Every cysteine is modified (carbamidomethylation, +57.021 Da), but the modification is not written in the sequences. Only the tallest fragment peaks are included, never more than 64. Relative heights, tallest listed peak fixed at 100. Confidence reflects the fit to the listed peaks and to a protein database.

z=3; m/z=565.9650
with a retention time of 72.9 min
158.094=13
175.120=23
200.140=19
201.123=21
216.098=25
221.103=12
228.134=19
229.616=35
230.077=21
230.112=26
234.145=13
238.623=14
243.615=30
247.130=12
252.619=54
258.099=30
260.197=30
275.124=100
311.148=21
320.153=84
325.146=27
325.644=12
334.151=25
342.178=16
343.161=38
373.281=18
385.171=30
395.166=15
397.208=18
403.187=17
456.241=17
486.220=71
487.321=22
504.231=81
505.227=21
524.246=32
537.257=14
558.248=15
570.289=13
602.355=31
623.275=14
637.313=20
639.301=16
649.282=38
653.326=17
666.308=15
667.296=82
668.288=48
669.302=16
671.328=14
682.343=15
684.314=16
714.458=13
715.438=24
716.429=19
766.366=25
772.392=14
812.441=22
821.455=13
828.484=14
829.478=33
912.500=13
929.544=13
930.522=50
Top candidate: HHQTYVTNLN[Deamidated]NLIK
Certainty: 85%
Not ruled out: HHQTYVTNLNN[Deamidated]LIK - 10%
Molecular formula: C75H118N22O23 | Monoisotopic mass: 1694.8740 Da | Precursor mass error: -0.5 ppm | Share of listed intensity explained: 60% | Residues whose order the peaks leave open: I13-K14
Annotated peaks (first sequence): NL-28 internal = 200.140, VT internal = 201.123, TN internal = 216.098, NL internal = 228.134, N[Deamidated]N internal = 230.077, QT internal = 230.112, b4-18(2+) = 243.615, a2 = 247.130, b4(2+) = 252.619, y2 = 260.197, b2 = 275.124, b5-18(2+) = 325.146, b5-17(2+) = 325.644, b5(2+) = 334.151, NLN[Deamidated] internal = 343.161, y3 = 373.281, b3-18 = 385.171, b3 = 403.187, b4-18 = 486.220, y4 = 487.321, b4 = 504.231, y5 = 602.355, a5 = 639.301, b5-18 = 649.282, b5 = 667.296, y6 = 715.438, b6 = 766.366, y7-17 = 812.441, y7 = 829.478, y8 = 930.522

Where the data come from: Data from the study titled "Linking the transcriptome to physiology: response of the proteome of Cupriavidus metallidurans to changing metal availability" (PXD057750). The biological source of the sample is Cupriavidus metallidurans CH34. The proteins were cleaved with trypsin. The spectra come from Orbitrap Exploris 480, and fragmentation was by HCD.